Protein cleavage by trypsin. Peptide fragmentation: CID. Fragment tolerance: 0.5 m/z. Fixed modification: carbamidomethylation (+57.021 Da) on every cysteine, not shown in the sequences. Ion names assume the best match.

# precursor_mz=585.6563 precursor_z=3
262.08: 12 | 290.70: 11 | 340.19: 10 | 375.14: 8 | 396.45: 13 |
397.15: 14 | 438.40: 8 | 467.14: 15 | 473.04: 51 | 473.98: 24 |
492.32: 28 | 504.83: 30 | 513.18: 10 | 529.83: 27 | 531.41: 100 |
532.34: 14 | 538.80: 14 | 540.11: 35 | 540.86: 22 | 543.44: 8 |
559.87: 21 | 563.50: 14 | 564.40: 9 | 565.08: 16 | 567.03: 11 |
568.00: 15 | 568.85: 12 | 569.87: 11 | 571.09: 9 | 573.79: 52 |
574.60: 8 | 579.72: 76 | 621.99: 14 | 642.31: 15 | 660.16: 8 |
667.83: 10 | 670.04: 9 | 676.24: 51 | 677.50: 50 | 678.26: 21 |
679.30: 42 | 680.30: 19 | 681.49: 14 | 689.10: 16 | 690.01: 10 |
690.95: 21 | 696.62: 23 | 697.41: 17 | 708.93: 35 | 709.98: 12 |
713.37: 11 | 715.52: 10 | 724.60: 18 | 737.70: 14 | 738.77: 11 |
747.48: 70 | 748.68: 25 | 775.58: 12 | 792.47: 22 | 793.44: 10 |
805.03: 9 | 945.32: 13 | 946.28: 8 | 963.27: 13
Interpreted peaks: y2 at 262.08, y3 at 375.14, b10^2 at 504.83, b14^2 at 690.95, y7 or b15^2 at 747.48, prec-H2O^3 at 579.72
Peptide call: GPLKAGEQRAGSEVISR (85%); alternatively something else (15%)
Modifications: none
Molecular formula: C73H127N25O25
Monoisotopic mass: 1753.9435 Da
Explained intensity: 16%
Bond coverage: 3 of 16
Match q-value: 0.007
Measured neutral mass: 1753.947 Da
Residues whose order the peaks leave open: G1-A10, G11-V14, S16-R17